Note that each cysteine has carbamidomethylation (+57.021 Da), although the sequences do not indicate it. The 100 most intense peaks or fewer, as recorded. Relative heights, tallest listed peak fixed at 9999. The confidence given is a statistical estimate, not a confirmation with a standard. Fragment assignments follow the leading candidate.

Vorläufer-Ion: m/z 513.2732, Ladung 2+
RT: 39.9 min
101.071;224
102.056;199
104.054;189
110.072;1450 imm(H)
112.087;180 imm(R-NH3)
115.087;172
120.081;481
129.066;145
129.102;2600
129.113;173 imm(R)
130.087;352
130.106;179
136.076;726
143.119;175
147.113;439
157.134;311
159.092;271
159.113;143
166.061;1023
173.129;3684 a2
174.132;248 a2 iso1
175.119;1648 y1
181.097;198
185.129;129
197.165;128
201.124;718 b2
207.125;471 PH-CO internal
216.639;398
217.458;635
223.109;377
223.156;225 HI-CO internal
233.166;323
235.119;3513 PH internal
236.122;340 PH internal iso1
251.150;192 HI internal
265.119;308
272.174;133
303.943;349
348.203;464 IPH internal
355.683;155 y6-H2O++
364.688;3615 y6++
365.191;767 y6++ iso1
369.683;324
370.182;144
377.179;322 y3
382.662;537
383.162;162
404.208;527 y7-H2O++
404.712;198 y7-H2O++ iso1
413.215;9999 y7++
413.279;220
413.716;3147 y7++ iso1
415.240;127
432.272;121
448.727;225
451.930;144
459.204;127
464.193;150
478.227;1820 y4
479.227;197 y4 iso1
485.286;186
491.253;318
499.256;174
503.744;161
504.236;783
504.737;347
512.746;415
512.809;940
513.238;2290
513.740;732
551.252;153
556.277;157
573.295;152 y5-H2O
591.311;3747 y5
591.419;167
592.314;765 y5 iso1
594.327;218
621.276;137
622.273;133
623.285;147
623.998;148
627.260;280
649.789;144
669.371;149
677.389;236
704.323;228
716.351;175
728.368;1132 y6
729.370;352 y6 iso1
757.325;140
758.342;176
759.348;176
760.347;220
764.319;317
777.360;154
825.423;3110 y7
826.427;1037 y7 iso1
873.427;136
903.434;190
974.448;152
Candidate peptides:
1. SIPHITSDR 0.99
Mods: none
Molecular formula: C43H72N14O15
Calculated mass: 1024.5302 Da
Backbone bonds with an ion: 6 of 8
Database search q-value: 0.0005
Source protein: Dihydropyrimidinase-related protein 1 (Crmp1, P97427)
Taxon: Mus musculus
Observed mass: 1024.532 Da

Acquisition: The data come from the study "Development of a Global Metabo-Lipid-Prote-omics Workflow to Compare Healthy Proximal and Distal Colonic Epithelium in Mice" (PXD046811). Sample source (organism): Mus musculus. The protease used was trypsin. Instrument: Q Exactive HF-X (fragmentation by HCD).